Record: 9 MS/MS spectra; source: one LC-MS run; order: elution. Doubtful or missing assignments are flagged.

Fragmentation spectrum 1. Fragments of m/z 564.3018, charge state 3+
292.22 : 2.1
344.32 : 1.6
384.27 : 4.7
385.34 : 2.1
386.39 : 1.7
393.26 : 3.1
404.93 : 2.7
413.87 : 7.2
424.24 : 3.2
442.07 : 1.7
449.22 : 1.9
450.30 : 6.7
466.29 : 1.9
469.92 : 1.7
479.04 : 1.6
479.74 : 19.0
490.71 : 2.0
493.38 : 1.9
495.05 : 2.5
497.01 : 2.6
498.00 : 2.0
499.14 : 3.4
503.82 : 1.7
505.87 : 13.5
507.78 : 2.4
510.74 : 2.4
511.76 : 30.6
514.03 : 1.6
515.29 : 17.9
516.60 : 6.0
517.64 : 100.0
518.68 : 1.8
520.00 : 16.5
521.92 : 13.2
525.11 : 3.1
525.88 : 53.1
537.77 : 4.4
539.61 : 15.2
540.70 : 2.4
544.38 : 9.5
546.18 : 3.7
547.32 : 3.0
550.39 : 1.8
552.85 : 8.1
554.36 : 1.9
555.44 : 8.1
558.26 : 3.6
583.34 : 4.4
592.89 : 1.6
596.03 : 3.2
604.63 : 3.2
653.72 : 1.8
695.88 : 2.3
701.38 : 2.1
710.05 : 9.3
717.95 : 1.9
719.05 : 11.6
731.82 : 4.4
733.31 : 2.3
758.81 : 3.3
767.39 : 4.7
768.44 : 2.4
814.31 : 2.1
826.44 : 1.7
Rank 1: (+229.16)-RQS(+79.97)PSPSTRPIR, 80%; or (+229.16)-RQSPS(+79.97)PSTRPIR, 5%
These differ only in where the modification sits.
Organism: Homo sapiens
Assigned peaks for the first candidate:
b3-98(2+)	292.22
b5-98(2+)	384.27
y7(2+)	413.87
y9(2+)	505.87
b3-98	583.34
b11-98(2+)	710.05
b5-98	767.39
b5-98 M+1	768.44

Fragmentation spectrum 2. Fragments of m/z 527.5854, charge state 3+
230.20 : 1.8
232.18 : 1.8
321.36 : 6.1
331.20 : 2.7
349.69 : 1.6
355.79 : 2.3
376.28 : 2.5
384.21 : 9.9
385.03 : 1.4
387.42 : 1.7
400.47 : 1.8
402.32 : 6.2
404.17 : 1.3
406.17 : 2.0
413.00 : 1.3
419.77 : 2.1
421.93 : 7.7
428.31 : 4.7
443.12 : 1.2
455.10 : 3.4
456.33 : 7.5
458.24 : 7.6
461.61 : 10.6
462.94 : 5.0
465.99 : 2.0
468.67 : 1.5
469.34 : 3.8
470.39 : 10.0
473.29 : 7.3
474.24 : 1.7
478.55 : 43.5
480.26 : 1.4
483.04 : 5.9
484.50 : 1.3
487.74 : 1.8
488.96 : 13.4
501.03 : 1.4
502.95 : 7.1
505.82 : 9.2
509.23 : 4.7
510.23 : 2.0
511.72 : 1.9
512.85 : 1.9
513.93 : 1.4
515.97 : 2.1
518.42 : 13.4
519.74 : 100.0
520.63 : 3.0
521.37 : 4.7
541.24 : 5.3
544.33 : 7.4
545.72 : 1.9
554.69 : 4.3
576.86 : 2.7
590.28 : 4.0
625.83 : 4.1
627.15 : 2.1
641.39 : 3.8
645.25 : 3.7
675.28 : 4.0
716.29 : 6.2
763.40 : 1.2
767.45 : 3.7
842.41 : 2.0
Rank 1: (+229.16)-C(+57.02)APSAGS(+79.97)PAAAVGR, 99%
Elemental formula: C59[13C]4H107N19[15N]O23PS | Organism: Homo sapiens | Order not fixed by the main ion series: C1-S4, G6-S7, V12-R14
Assigned peaks:
y7(2+)	321.36
y3	331.20
y8-98(2+)	355.79
y4-18 or y9-98(2+)	384.21
y4	402.32
y10-98(2+)	419.77
b7-18(2+)	461.61
b8-98(2+)	470.39
y5	473.29
y5 M+1	474.24
b9-98(2+)	505.82
y6	544.33
b11-98(2+)	576.86
y7	641.39
b4	645.25
b5	716.29
y9-98	767.45
b7-98	842.41

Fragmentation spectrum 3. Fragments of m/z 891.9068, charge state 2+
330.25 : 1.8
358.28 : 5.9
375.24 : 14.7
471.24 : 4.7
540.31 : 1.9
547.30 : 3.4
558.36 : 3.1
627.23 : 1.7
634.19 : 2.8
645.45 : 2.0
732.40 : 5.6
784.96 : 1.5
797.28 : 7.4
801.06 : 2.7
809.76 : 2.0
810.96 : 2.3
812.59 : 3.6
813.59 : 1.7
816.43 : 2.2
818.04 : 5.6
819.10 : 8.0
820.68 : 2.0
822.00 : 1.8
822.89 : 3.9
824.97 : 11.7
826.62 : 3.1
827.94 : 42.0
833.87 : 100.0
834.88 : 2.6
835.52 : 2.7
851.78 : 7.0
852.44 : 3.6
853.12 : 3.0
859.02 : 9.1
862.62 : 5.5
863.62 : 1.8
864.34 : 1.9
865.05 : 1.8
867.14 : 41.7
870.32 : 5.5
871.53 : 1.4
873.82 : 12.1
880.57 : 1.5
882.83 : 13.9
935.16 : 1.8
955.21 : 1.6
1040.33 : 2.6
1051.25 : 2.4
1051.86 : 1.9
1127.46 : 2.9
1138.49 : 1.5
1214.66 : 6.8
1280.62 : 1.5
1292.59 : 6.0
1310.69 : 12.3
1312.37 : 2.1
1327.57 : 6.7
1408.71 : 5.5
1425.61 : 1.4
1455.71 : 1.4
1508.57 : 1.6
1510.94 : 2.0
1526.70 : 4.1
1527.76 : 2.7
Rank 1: (+229.16)-QLSSSSS(+79.97)YSGDISR, 70%; or (+229.16)-QLSSSS(+79.97)SYSGDISR, 20%; or (+229.16)-QLSSS(+79.97)SSYSGDISR, 5%
These differ only in where the modification sits.
Organism: Homo sapiens
Assigned peaks for the first candidate:
y3	375.24
b2	471.24
y5	547.30
b3	558.36
y6	634.19
b4	645.45
b5	732.40
y7	797.28
b6	819.10
precursor-18(2+)	882.83
y10-98	1040.33
y11-98	1127.46
y12-98	1214.66
b11-98	1310.69
y12	1312.37
y13-98	1327.57

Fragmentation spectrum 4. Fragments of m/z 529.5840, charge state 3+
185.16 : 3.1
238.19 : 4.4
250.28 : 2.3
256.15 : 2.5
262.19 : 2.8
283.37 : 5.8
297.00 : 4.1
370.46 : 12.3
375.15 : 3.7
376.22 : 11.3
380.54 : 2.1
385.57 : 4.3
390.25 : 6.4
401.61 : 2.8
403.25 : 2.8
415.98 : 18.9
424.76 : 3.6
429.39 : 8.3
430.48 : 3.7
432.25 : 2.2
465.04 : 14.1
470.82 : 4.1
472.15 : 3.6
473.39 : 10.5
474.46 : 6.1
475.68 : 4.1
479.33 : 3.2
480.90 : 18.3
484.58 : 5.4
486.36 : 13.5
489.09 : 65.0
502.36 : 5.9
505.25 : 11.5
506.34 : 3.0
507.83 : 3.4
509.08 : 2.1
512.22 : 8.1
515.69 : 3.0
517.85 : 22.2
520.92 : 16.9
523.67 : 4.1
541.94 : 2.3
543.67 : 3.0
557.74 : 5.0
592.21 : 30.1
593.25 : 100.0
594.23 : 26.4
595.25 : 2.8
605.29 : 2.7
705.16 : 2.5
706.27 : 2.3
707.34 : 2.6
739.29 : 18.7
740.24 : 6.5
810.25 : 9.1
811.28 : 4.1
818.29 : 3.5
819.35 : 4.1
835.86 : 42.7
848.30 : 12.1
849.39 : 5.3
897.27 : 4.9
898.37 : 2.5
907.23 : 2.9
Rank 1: (+229.16)-S(+79.97)PVPSAFSDQSR, 95%
Elemental formula: C62[13C]4H105N17[15N]O25P | Organism: Homo sapiens | Order not fixed by the main ion series: S1-V3, P4-S5, S11-R12
Assigned peaks:
y2	262.19
y6(2+)	370.46
b6-98(2+)	376.22
y3	390.25
b6-18(2+)	415.98
y4	505.25
y4 M+1	506.34
y5	592.21
b3	593.25
b3 M+1	594.23
y6	739.29
y6 M+1	740.24
y7	810.25
y7 M+1	811.28
b6	848.30
b6 M+1	849.39

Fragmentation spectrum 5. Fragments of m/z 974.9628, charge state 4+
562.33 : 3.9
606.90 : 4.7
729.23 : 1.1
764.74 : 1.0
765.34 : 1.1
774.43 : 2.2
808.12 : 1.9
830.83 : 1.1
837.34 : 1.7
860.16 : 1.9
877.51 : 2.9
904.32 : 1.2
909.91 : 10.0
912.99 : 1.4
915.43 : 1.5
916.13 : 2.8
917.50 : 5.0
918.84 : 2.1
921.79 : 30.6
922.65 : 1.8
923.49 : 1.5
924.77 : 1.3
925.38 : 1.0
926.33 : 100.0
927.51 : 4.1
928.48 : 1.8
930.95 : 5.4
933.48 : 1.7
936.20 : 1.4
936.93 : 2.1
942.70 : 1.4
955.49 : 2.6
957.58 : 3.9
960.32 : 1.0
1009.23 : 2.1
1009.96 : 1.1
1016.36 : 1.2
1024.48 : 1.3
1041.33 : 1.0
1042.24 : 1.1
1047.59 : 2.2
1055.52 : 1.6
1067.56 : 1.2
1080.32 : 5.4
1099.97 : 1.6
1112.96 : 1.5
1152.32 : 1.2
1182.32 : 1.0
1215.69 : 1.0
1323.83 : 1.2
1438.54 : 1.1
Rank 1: (+229.16)-DSAPELNVS(+79.97)S(+79.97)SETEEDK(+229.16)EEAK(+229.16)PDGEK(+229.16), 20%; or (+229.16)-DSAPELNVS(+79.97)SS(+79.97)ETEEDK(+229.16)EEAK(+229.16)PDGEK(+229.16), 20%; or (+229.16)-DSAPELNVSS(+79.97)S(+79.97)ETEEDK(+229.16)EEAK(+229.16)PDGEK(+229.16), 15%; or (+229.16)-DSAPELNVS(+79.97)SSET(+79.97)EEDK(+229.16)EEAK(+229.16)PDGEK(+229.16), 10%
These differ only in where the modification sits.
Assigned peaks for the first candidate:
y3	562.33
y5	774.43
b21-98(3+)	1009.23

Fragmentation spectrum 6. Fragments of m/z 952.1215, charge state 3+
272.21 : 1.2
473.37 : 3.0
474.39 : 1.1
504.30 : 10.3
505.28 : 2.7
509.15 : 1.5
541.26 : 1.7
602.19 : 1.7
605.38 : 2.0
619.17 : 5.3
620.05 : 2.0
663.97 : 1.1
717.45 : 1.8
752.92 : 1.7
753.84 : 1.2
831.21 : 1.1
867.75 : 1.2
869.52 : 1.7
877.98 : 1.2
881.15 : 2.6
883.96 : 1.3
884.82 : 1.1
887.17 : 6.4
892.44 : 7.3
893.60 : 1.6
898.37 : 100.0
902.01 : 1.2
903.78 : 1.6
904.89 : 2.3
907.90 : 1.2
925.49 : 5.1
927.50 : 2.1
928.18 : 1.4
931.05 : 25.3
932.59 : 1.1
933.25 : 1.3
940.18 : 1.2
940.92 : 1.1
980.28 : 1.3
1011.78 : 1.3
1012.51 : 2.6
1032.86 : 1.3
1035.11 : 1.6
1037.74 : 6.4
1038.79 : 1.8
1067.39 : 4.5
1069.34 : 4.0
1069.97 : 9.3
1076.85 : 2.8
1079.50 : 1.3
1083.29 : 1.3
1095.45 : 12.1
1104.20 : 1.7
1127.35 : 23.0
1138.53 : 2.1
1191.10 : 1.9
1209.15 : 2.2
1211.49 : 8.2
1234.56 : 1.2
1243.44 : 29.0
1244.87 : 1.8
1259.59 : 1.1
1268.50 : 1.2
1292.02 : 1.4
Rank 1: (+229.16)-M(+15.99)VEPENAVTITPLRPEDDYS(+79.97)PR, 90%
Elemental formula: C117[13C]4H194N30[15N]O44PS | Organism: Homo sapiens | Order not fixed by the main ion series: M1-N6, A7-D17, Y19-R22
Assigned peaks:
b6(2+)	473.37
y4-98	504.30
y4-98 M+1	505.28
y5-98	619.17
y5-98 M+1	620.05
b6-18	927.50
b17(2+)	1069.97
b18(2+)	1127.35
b20-98(2+)	1243.44

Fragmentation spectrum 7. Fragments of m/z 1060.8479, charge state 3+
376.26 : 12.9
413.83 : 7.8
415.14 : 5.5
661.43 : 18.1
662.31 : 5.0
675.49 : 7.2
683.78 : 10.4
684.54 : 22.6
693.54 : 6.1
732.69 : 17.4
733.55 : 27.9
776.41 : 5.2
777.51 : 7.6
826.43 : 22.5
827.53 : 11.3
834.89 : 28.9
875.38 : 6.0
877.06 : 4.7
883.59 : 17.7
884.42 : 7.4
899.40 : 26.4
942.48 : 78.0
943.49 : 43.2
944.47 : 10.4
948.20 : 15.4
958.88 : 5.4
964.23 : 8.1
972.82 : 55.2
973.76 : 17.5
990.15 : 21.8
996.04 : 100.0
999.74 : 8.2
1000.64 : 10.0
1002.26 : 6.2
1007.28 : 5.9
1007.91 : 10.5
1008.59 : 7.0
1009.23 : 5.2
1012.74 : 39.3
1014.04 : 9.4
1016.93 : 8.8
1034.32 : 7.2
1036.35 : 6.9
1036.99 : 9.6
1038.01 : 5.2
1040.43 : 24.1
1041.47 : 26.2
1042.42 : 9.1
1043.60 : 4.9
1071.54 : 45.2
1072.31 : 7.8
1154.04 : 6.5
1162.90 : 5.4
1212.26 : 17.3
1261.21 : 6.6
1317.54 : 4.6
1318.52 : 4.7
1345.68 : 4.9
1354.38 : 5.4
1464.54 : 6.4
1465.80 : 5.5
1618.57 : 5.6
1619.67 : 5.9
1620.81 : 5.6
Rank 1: (+229.16)-VK(+229.16)AS(+79.97)PITNDGEDEFVPS(+79.97)DGLDK(+229.16), 85%; or (+229.16)-VK(+229.16)ASPIT(+79.97)NDGEDEFVPS(+79.97)DGLDK(+229.16), 15%
These differ only in where the modification sits.
Elemental formula: C124[13C]12H219N28[15N]3O51P2 | Organism: Homo sapiens | Order not fixed by the main ion series: V1-N8, D9-D12, F14-V15, P16-S17, G19-L20
Assigned peaks for the first candidate:
y1	376.26
b4-98(2+)	413.83
y4	661.43
y4 M+1	662.31
b8(2+)	675.49
b9-98(2+)	683.78
y5	776.41
b11(2+) or b4-98	826.43
b12-98(2+)	834.89
b12(2+)	883.59
b13-98(2+)	899.40
y7-98	942.48
b13(2+)	948.20
b14-98(2+)	972.82
b14-18(2+)	1012.74
y7	1040.43
y8-98	1041.47
y8-98 M+1	1042.42
b17-98(2+)	1154.04
y10-98	1317.54
y10-98 M+1	1318.52
b20(2+)	1345.68
b21-98(2+)	1354.38

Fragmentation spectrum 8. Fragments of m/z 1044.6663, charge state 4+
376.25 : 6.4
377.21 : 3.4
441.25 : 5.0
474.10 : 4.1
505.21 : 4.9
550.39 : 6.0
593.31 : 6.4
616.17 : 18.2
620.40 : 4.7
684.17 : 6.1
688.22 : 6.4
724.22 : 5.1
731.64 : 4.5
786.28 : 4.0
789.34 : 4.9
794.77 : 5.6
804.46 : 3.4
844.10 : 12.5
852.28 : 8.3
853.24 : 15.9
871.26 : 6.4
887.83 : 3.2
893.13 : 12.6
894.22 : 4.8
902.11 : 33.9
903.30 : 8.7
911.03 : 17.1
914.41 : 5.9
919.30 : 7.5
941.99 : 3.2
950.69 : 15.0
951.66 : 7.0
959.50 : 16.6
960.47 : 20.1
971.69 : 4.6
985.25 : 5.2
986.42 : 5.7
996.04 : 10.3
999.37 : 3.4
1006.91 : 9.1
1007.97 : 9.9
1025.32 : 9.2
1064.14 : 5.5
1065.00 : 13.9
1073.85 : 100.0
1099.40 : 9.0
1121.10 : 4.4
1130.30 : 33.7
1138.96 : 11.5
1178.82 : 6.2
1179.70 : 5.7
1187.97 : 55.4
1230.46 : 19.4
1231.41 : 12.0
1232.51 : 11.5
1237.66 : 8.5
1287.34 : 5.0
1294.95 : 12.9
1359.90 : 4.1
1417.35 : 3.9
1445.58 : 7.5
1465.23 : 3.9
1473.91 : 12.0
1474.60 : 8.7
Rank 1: (+229.16)-FSEMM(+15.99)NNMGGDEDVDLPEVDGADDDSQDS(+79.97)DDEK(+229.16), 65%; or (+229.16)-FSEM(+15.99)MNNMGGDEDVDLPEVDGADDDSQDS(+79.97)DDEK(+229.16), 25%; or (+229.16)-FSEMM(+15.99)NNMGGDEDVDLPEVDGADDDS(+79.97)QDSDDEK(+229.16), 5%
These differ only in where the modification sits.
Organism: Homo sapiens
Assigned peaks for the first candidate:
y1	376.25
y2	505.21
b3	593.31
y3	620.40
b4	724.22
y11(2+)	789.34
b13(2+)	852.28
b5-18 or y13(2+)	853.24
b5	871.26
y5	902.11
y5 M+1	903.30
y14(2+)	911.03
y6-98	919.30
b15(2+)	959.50
y15(2+)	960.47
b6	985.25
y6-18	999.37
b16-18(2+)	1006.91
y16(2+)	1025.32
y17(2+)	1073.85
b7	1099.40
y18(2+)	1130.30
b8	1230.46
b8 M+1	1231.41
b9	1287.34
y21(2+)	1294.95
y25(2+)	1473.91

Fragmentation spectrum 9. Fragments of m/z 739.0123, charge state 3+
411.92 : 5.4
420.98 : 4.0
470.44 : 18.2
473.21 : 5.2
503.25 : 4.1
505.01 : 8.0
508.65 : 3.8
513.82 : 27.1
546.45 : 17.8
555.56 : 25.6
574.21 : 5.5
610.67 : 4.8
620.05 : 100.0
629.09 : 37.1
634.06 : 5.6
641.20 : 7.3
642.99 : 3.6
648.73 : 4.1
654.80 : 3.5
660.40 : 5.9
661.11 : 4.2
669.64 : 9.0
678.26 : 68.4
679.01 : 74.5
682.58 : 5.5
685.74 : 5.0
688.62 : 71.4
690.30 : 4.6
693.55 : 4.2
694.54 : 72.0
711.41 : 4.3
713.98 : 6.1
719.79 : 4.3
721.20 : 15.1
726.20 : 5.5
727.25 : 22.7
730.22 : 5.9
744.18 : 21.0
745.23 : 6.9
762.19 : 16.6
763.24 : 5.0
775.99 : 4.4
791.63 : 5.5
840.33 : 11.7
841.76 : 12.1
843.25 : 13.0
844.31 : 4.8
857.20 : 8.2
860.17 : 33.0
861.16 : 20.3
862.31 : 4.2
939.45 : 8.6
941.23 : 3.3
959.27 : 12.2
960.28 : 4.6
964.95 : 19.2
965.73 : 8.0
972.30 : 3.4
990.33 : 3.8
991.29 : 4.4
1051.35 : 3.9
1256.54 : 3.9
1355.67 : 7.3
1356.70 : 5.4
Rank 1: (+229.16)-LAVPTEVSTEVPEMDTS(+79.97)T, 70%; or (+229.16)-LAVPTEVSTEVPEMDTST(+79.97), 25%
These differ only in where the modification sits.
Organism: Homo sapiens
Assigned peaks for the first candidate:
b7(2+)	470.44
b8(2+)	513.82
b10-18(2+)	620.05
b10(2+)	629.09
y5	634.06
b11(2+)	678.26
b5	711.41
b12(2+)	727.25
y7-98	762.19
b6	840.33
b14(2+)	857.20
y7	860.17
y7 M+1	861.16
b7	939.45
y8-18	941.23
y8	959.27
y8 M+1	960.28
b16(2+)	964.95
y9-98	990.33
b10	1256.54
b11	1355.67
b11 M+1	1356.70

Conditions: Sample species: Homo sapiens. Recorded for this sample: strain: HEK293T; material: cells; extract: phosphopeptide enrichment (Fe-NTA); fraction: 4. Proteolysis: trypsin. The instrument was Orbitrap Fusion Lumos, and the fragmentation method was CID. Fragment tolerance: 0.5 m/z.